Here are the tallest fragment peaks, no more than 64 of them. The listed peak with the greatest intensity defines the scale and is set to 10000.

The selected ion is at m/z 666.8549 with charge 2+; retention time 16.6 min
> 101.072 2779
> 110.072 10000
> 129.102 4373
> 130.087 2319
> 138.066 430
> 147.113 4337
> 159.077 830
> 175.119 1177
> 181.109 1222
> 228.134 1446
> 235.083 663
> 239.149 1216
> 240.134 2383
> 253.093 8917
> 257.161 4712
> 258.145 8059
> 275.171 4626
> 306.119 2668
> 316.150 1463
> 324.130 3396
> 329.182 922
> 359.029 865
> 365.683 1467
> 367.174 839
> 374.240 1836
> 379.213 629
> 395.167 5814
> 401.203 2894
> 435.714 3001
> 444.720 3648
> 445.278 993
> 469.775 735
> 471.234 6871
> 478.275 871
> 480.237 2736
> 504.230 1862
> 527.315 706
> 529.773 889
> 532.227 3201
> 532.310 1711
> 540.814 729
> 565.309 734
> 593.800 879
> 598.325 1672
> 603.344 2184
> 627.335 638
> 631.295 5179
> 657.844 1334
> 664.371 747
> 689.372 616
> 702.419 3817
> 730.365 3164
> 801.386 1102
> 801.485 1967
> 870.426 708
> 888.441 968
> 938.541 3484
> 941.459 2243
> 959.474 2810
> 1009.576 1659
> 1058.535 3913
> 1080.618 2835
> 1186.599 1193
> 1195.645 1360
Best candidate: HDAAHVVASAVQK
Assignment confidence: 99%
Alternatives: n/a
Mods: none
Calculated mass: 1331.6946 Da
Mass error: +0.5 ppm
Matched intensity: 91%
Bonds covered: 12 of 12
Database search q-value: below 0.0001
Observed mass: 1331.695 Da
Residues the ladder does not order: none
Matched peaks: 110.072 = imm. H | 253.093 = b2 | 258.145 = y2-NH3 | 471.234 = b10-H2O 2+ | 395.167 = b4 | 631.295 = b6 | 257.161 = y2-H2O | 275.171 = y2 | 129.102 = y1-H2O | 147.113 = y1 | 1058.535 = b11 | 702.419 = y7 | 444.720 = b9 2+ | 938.541 = y9 | 324.130 = b3 | 532.227 = b5 | 730.365 = b7 | 435.714 = b9-H2O 2+ | 401.203 = b8 2+ | 1080.618 = y11 | 959.474 = b10 | 101.072 = imm. Q | 480.237 = b10 2+ | 306.119 = b3-H2O | 130.087 = y1-NH3 | 941.459 = b10-H2O | 603.344 = y6 | 801.485 = y8 | 504.230 = a5 | 374.240 = y3 | 532.310 = y5 | 598.325 = y12 2+ | 1009.576 = y10 | 365.683 = b7 2+ | 316.150 = b6 2+ | 228.134 = internal-VQ | 1195.645 = y12 | 657.844 = prec-H2O 2+ | 1186.599 = b12 | 445.278 = y4 | 888.441 = b9 | 329.182 = internal-VASA | 529.773 = b11 2+ | 593.800 = b12 2+ | 367.174 = a4 | 159.077 = internal-AS | 469.775 = y9 2+ | 540.814 = y11 2+ | 870.426 = b9-H2O | 235.083 = b2-H2O

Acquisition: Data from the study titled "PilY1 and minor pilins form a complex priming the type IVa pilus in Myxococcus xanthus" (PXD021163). The sample was taken from Myxococcus xanthus DK 1622. Conditions of this sample: strain: DK1622 derivative. Proteins were digested with trypsin. Data were collected on Q Exactive.